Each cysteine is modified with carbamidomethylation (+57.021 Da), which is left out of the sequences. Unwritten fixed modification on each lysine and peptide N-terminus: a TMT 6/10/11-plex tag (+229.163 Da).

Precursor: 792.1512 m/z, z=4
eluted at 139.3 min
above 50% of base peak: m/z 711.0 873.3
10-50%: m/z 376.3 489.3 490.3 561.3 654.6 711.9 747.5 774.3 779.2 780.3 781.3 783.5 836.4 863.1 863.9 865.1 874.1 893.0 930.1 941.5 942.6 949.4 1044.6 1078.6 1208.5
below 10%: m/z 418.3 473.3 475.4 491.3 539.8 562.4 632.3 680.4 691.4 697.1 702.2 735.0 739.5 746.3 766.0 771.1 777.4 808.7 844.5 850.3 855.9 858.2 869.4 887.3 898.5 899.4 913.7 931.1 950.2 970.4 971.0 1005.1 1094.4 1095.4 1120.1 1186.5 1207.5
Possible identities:
  GTYEVGLEDNIGSNTEVFTYNAANK selected as M+1 [0.60]
  GTYEVGLEDNIGSN(deam)TEVFTYNAANK [0.10]
  GTYEVGLEDNIGSNTEVFTYN(deam)AANK [0.05]
  GTYEVGLEDN(deam)IGSNTEVFTYNAANK [0.05]
Source protein: Nidogen-2 (NID2, Q14112) | Protein positions: 461-485 | Measured neutral mass: 3164.576 Da (M+1 peak)
Ions assigned for the leading candidate:
376.3: y1
473.3: y2-17
475.4: b7^2
490.3: y2
491.3: y2+i
561.3: y3
562.4: y3+i
632.3: y4
680.4: b4
711.0: b11^2
739.5: b12^2
746.3: y5
836.4: b6
844.5: y13^2
863.9: y14-18^2
873.3: y14^2
949.4: b7
950.2: b7+i

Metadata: Source organism: Homo sapiens. Proteolytic enzyme: trypsin. Fragmentation: CID; instrument: Orbitrap Fusion. Expect fragment mass errors of up to 0.5 m/z.